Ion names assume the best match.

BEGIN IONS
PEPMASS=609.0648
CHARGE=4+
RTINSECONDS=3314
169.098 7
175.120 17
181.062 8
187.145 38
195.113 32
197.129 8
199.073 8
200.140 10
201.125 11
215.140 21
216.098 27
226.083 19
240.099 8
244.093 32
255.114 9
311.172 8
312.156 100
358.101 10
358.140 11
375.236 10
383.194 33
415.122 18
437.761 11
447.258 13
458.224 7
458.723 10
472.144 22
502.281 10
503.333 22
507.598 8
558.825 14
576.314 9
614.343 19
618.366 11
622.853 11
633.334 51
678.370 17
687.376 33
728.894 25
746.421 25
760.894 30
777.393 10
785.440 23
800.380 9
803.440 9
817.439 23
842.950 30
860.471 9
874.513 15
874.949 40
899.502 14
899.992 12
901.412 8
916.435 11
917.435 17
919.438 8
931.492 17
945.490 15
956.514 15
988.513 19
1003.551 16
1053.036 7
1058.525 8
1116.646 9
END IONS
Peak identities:
b3-NH3 312.16
y14(2+) 874.95
a2 187.15
y11(2+) 687.38
int NE 244.09
y12(2+) 760.89
y14-CH4SO(2+) 842.95
int TN 216.10
y6 746.42
y12-CH4SO(2+) 728.89
y13(2+) 817.44
y13-CH4SO(2+) 785.44
y4 503.33
b2 215.14
y16(2+) 988.51
int NE-H2O 226.08
y10-NH3(2+) 614.34
y11-H2O(2+) 678.37
y1 175.12
y15(2+) 931.49
y8 1003.55
y16-CH4SO(2+) 956.51
y7 874.51
y9(2+) 558.83
int TV 201.13
int NEN 358.14
y7(2+) 437.76
y10(2+) 622.85
y8(2+) 502.28
y3 375.24
y9 1116.65
b7 800.38
b2-H2O 197.13
b3-H2O 311.17
y12(3+) 507.60
b4 458.22
y17(2+) 1053.04
Potential peptides: {"LTNENLDLM[+15.9949]EQLEKQDKTVR": "99%"}
Modified residues: oxidation on M9; Elemental formula: C101H173N29O38S; Error: +3.4 ppm; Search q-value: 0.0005; Precursor neutral mass: 2432.230 Da

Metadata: Species in the dataset: Homo sapiens and Mus musculus. PSD fractionation (sucrose/Triton/deoxycholate) or antibody immunoprecipitation from cortex lysate; SDS-PAGE, gel slices trypsin-digested, peptides extracted, stage-tip desalting; nanoLC (EASY-nLC1200) on Q Exactive Plus Orbitrap. Conditions of this sample: material: cortex; genotype: wild type; treatment: immunoprecipitation with anti-CUL3; time: adult; extract: immunoprecipitate. Digested with trypsin. Fragmentation was carried out by HCD.